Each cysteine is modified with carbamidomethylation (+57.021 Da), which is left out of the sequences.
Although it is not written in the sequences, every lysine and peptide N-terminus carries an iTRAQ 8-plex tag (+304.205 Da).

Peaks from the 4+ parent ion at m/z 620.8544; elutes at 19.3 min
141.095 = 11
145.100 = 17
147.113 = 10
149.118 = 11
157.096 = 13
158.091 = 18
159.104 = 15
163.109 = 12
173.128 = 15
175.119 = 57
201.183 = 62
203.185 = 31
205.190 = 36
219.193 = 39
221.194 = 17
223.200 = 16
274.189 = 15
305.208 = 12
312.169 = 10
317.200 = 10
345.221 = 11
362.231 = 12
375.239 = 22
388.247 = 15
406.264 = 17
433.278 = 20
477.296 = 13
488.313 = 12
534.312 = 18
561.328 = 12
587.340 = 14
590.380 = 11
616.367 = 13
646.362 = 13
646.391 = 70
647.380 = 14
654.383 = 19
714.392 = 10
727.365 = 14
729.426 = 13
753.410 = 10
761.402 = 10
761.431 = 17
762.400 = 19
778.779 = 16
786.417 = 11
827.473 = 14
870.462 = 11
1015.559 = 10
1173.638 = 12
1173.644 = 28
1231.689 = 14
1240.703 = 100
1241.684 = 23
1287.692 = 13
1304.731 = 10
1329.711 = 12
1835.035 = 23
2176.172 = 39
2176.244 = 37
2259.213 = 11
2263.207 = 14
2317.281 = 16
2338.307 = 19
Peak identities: 175.119 = y1 +R; 274.189 = y2 +V; 375.239 = y3 +T; 488.313 = y4 +I; 646.391 = y6 +GT; 761.402 = y7 +D; 654.383 = y9^2 +NK; 406.264 = b1 +T; 477.296 = b2 +A; 317.200 = b3^2 +R; 1173.644 = b8; 587.340 = b8^2; 1287.692 = b9 +N; 1835.035 = b11 +KD; 158.091 = y1-17; 753.410 = y11-18^2; 616.367 = b3-17; 827.473 = b5-17; 1240.703 = prec^2
Top hit: TARPNITDNKDGTITVR (firm, 99%)
Chemical formula: C91[13C]14H182N32[15N]2O34; Calculated mass: 2479.3968 Da; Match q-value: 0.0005; Protein: Calponin-homology (CH) domain-containing protein (FLNC, A0ABI7X0H7); Protein positions: 1825-1841; Order not shown by the fragments: P4-D8, G12-T13

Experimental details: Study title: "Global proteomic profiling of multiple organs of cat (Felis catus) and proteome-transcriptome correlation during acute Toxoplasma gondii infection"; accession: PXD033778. Origin (species): Felis catus. Experimental condition: time: 7 days post-infection. Protease: trypsin. The measurements were made on TripleTOF 5600.